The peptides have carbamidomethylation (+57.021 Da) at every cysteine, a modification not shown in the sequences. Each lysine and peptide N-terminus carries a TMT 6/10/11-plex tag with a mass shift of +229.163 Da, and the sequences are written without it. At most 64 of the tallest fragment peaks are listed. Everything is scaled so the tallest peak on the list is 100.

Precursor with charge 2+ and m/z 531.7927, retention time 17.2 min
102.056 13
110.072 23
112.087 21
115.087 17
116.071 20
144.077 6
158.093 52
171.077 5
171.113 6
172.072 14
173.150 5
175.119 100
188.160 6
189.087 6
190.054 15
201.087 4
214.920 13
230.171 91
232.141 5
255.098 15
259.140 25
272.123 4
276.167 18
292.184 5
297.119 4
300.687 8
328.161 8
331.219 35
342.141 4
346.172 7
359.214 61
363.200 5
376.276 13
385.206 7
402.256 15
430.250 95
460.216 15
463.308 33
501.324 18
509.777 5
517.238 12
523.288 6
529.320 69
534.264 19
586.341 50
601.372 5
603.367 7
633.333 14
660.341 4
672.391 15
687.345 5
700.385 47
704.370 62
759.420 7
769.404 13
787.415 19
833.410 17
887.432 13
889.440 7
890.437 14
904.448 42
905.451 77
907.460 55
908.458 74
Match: EAVGNSTR [99%]
Elemental formula: C40[13C]4H76N13[15N]O16 | Bonds covered: 7 of 7 | Protein: Serine/threonine-protein phosphatase 2A activator (Ptpa, P58389) | Protein positions: 141-148 | Taxon: Mus musculus | Neutral mass: 1061.571 Da | Residues whose order the peaks leave open: none
Ion assignments: imm(E) (102.056) | imm(R-NH3) (112.087) | int. GN-CO (144.077) | y1-NH3 (158.093) | int. ST-H2O (171.077) | int. AV (171.113) | int. GN (172.072) | y1 (175.119) | int. ST (189.087) | cleaved tag (230.171) | y2-NH3 (259.140) | y2 (276.167) | a1 (331.219) | y3-NH3 (346.172) | b1 (359.214) | y3 (363.200) | a2 (402.256) | b2 (430.250) | y4-NH3 (460.216) | a3 (501.324) | y5-NH3 (517.238) | b3 (529.320) | y5 (534.264) | b4 (586.341) | y6 (633.333) | a5 (672.391) | y7-NH3 (687.345) | b5 (700.385) | y7 (704.370) | a6 (759.420) | b6-H2O (769.404) | b6 (787.415)

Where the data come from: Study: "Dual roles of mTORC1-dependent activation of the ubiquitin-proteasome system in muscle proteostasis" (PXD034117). The sample was obtained from Mus musculus. Recorded for this sample: material: skeletal muscle. Digestion enzyme: trypsin. Tandem mass spectra were obtained on Q Exactive HF.